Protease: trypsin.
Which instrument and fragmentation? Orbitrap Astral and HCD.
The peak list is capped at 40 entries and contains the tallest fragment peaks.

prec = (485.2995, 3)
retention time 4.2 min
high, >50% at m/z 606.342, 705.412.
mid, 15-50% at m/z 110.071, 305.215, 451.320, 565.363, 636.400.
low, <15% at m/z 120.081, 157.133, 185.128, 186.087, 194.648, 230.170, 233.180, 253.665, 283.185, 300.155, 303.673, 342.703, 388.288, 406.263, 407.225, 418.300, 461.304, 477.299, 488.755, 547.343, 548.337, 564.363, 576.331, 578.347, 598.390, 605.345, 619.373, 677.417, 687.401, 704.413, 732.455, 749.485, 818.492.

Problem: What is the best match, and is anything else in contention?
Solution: [TMTpro]-TAEVLANK[TMTpro], almost certain

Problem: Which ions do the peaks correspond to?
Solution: {"157.133": "int LA-CO", "185.128": "int LA", "186.087": "int AN", "283.185": "y2^2+", "300.155": "int AEV", "305.215": "cleaved tag", "406.263": "b1", "451.320": "y1", "477.299": "b2", "548.337": "y2-NH3", "565.363": "y2", "578.347": "a3", "606.342": "b3", "619.373": "y3-NH3", "636.400": "y3", "677.417": "a4", "687.401": "b4-H2O", "705.412": "b4", "732.455": "y4-NH3", "749.485": "y4", "818.492": "b5"}

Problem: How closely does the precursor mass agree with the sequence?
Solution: Against the calculated m/z of 485.3005, the error is -2.1 ppm.

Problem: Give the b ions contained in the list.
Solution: b1, b2, b3, b4 and b5.

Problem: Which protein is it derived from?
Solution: Cytoplasmic dynein 1 heavy chain 1 (DYNC1H1, Q14204), residues 2061 to 2068.

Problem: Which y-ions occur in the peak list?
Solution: y1, y2, y3 and y4.